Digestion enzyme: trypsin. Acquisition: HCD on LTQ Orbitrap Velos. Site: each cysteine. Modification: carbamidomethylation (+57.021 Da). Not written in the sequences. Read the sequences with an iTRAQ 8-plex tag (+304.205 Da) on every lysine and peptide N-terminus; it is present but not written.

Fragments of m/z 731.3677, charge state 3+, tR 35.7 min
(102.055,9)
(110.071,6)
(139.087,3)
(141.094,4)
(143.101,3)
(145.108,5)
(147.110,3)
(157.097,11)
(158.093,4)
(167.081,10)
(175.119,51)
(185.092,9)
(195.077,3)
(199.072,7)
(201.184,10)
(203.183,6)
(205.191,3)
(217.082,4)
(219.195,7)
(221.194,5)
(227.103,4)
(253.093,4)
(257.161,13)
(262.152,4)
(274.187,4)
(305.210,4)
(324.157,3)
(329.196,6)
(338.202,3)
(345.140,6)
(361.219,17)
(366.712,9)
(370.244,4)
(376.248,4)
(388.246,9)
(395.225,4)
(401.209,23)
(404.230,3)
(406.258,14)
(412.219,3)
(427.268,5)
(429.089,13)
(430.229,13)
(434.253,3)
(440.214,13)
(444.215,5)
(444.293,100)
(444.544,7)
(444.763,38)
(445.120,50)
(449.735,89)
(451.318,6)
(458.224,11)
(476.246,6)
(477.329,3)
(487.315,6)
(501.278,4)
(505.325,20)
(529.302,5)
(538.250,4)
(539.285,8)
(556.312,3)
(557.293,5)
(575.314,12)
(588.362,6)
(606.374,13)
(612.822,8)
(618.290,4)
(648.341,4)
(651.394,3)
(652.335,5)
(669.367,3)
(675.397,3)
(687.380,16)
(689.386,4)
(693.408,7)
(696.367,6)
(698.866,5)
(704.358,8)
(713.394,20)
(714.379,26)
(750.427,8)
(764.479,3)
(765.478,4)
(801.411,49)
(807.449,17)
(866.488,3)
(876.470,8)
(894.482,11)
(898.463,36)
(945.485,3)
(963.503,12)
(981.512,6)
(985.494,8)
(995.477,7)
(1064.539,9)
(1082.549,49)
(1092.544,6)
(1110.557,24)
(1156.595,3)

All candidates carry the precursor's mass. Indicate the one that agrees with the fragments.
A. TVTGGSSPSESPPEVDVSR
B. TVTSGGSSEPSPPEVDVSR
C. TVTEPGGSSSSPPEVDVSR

Pick B, TVTSGGSSEPSPPEVDVSR. Matched b and y ion counts: 16 for A, 21 for B and 15 for C.

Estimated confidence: secure, 99%
Peak identities:
y1 175.12
y2 262.15
y3 361.22
y4 476.25
y5 575.31
y6 704.36
y7 801.41
y7²⁺ 401.21
y8 898.46
y8²⁺ 449.74
y9 985.49
y10 1082.55
b1 406.26
b2 505.33
b3 606.37
b4 693.41
b5 750.43
b6 807.45
b7 894.48
b8 981.51
b9 1110.56
y1-NH3 158.09
y10-H2O 1064.54
b2-H2O 487.32
b3-H2O 588.36
b4-H2O 675.40
b7-H2O 876.47
b8-H2O 963.50
b9-H2O 1092.54
a2 477.33
a7 866.49
int(PS-CO) 157.10
int(PS-H2O) 167.08
int(PS) 185.09
int(SE-H2O) 199.07
int(SE) 217.08
int(EP) 227.10
int(PPE) 324.16
int(PPEVD) 538.25
Imm-E 102.06
cleaved tag 305.21